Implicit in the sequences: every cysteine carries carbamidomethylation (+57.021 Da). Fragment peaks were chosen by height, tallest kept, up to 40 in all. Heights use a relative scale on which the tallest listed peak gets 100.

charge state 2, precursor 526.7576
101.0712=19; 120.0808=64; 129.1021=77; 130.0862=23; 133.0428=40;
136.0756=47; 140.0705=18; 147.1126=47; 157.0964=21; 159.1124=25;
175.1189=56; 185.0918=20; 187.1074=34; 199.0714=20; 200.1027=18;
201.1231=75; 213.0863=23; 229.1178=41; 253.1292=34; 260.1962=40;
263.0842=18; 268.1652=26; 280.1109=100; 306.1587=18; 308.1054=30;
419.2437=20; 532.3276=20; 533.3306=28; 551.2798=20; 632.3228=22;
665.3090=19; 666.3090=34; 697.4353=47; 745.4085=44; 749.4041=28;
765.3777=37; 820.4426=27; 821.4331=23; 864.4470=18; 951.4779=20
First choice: CFLEQDLK [fairly confident, 95%]
Modified residues: only the fixed ones
Explained intensity: 38%
Organism: Homo sapiens
Peaks accounted for: 101.07 is Q immonium, 120.08 is F immonium, 129.10 is y_1-H2O, 130.09 is y_1-NH3, 133.04 is a_1, 147.11 is y_1, 260.20 is y_2, 280.11 is a_2, 308.11 is b_2, 632.32 is y_5, 745.41 is y_6

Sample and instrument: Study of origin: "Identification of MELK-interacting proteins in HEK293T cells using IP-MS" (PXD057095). Origin (species): Homo sapiens. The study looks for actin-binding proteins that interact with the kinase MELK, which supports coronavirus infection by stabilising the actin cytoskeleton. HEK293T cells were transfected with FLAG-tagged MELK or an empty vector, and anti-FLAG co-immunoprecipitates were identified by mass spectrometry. The sample: strain: HEK293T; material: cell lysate; extract: anti-FLAG immunoprecipitate, 3×FLAG peptide eluate; time: 48 h after transfection. Cleavage enzyme: trypsin. The peptide ions were fragmented by HCD; the mass spectrometer was Q Exactive HF.